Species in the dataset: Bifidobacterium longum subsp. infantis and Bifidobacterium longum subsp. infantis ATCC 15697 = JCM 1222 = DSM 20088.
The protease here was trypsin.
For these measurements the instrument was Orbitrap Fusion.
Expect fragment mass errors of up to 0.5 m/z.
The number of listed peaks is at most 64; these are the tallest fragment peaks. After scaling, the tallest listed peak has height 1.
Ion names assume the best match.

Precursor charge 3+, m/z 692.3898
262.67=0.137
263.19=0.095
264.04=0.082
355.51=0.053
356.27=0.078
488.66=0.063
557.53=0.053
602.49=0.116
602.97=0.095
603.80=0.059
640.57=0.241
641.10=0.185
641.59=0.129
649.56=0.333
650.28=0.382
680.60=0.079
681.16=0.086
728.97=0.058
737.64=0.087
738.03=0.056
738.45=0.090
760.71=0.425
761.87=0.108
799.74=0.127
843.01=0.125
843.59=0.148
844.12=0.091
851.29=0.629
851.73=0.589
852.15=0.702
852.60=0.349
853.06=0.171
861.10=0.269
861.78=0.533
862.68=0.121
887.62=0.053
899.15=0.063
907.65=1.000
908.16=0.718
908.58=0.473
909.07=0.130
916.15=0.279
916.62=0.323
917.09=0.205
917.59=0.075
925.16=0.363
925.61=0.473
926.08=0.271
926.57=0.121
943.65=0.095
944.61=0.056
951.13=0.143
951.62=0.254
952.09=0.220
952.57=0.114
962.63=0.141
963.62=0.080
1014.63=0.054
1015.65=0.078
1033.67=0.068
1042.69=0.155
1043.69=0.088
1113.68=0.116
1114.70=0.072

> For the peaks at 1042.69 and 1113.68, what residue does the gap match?
Delta = 70.99; match: alanine (A) (residue mass 71.04).

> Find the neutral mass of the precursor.
Subtract 1.00728 from the m/z and multiply the result by 3: 2074.148 Da.

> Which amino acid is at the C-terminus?
R = arginine.

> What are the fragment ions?
355.51 b4; 488.66 y4; 557.53 b12^2+; 602.49 y5; 649.56 b14-H2O^2+; 737.64 b16^2+; 760.71 y7; 761.87 y7 isotope; 799.74 b8; 843.59 y8-H2O; 851.29 b18^2+; 861.10 y17^2+; 887.62 y18-H2O^2+; 907.65 b19^2+; 916.15 y19-H2O^2+; 925.16 y19^2+; 943.65 b10; 951.13 b20^2+; 962.63 y9; 963.62 y9 isotope; 1015.65 y10-H2O; 1033.67 y10; 1042.69 b11; 1043.69 b11 isotope; 1113.68 b12; 1114.70 b12 isotope

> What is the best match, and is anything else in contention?
LIGAPYLASGVATTASNLLSR (99%)

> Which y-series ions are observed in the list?
y4, y5, y7, y9, y10, y17 and y19.

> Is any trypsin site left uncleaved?
The peptide contains none.